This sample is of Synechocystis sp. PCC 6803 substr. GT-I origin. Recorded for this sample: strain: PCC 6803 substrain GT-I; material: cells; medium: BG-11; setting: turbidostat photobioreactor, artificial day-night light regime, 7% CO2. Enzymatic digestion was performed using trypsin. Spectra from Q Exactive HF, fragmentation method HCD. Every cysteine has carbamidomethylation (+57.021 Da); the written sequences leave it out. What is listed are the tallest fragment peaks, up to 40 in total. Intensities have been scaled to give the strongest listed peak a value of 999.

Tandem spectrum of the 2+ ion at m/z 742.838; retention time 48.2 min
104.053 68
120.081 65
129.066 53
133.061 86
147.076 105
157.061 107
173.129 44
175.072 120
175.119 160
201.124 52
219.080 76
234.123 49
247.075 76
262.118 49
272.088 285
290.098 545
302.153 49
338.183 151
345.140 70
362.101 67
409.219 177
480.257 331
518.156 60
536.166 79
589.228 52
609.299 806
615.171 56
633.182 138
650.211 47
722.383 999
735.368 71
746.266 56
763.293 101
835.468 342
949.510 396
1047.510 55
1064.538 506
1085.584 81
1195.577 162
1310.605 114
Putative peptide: SSDMDNLIEAAYR
ID confidence: 99%
Modifications: none
Elemental formula: C61H97N17O24S
Calculated mass: 1483.6613 Da
Protein match: Phycobilisome rod-core linker polypeptide CpcG (cpcG, P73093)
Protein positions: 39-51
Protein's organism: Synechocystis sp.
Termini: one end was not made by the enzyme
Interpreted peaks: 175.119 is y1 | 338.183 is y2 | 409.219 is y3 | 480.257 is y4 | 609.299 is y5 | 722.383 is y6 | 835.468 is y7 | 949.510 is y8 | 1064.538 is y9 | 1195.577 is y10 | 1310.605 is y11 | 175.072 is b2 | 290.098 is b3 | 536.166 is b5 | 650.211 is b6 | 763.293 is b7 | 1047.510 is y9-NH3 | 157.061 is b2-H2O | 272.088 is b3-H2O | 518.156 is b5-H2O | 633.182 is b6-NH3 | 746.266 is b7-NH3 | 147.076 is a2 | 219.080 is internal DM-CO | 247.075 is internal DM | 362.101 is internal DMD | 104.053 is imm(M)